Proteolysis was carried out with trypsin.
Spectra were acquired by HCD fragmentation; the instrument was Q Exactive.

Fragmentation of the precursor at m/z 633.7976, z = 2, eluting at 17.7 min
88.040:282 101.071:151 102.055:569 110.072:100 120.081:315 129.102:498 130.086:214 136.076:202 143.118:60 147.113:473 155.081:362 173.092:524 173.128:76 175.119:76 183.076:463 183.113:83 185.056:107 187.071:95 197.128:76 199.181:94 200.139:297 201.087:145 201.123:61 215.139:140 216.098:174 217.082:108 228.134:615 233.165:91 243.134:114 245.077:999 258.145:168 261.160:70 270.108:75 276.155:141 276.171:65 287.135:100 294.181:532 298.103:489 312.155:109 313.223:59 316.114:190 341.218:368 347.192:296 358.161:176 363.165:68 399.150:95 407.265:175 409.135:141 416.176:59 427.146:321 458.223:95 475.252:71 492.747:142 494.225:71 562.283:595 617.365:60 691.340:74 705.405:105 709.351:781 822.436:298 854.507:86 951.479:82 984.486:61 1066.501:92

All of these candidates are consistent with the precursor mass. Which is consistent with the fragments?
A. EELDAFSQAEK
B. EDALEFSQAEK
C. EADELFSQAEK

Answer: C

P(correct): 99%
Labelled peaks: internal DE (245.077), y6 (709.351), y5 (562.283), a1 (102.055), a2 (173.092), y1-H2O (129.102), b3-H2O (298.103), y1 (147.113), b2-H2O (183.076), b4-H2O (427.146), imm F (120.081), y7 (822.436), y3 (347.192), imm D (88.040), y1-NH3 (130.086), b3 (316.114), internal DEL (358.161), internal SQ (216.098), y2-H2O (258.145), imm Q (101.071), b2 (201.087), y2 (276.155), internal EL-CO (215.139), internal EL (243.134), internal DE-CO (217.082), internal SQA (287.135), internal AD (187.071), y4-NH3 (458.223), y9 (1066.501), internal LF-CO (233.165), y8 (951.479), y6-H2O (691.340), y4 (475.252), internal LF (261.160), internal FSQ (363.165), internal SQAE (416.176)